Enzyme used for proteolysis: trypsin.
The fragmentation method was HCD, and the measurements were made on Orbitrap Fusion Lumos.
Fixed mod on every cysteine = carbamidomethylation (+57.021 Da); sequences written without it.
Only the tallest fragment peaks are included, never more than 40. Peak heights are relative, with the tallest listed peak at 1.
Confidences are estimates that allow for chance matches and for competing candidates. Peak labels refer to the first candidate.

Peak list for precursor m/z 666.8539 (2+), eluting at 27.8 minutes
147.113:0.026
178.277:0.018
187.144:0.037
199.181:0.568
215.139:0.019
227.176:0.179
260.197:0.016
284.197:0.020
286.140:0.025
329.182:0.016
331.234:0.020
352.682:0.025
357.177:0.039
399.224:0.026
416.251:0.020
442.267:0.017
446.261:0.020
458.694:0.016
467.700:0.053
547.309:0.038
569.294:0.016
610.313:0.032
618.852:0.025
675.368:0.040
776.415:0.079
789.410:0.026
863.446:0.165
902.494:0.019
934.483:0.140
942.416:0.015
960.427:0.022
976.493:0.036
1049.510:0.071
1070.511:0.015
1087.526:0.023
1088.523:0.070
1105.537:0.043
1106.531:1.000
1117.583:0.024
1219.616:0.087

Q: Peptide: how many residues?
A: Number of residues: 13.

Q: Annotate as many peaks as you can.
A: 147.113 y1, 260.197 y2, 331.234 y3, 446.261 y4, 547.309 y5, 675.368 y6, 776.415 y7, 863.446 y8, 934.483 y9, 1049.510 y10, 1106.531 y11, 1219.616 y12, 610.313 y12^2, 227.176 b2, 284.197 b3, 399.224 b4, 329.182 y6-H2O^2, 1088.523 y11-H2O, 199.181 a2, 286.140 internal-IGD, 357.177 internal-IGDA

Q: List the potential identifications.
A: IIGDASTQTDALK (99%)

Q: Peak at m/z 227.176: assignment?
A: mz=227.176; ion=b2; description=the first 2 residues (II), charge 1+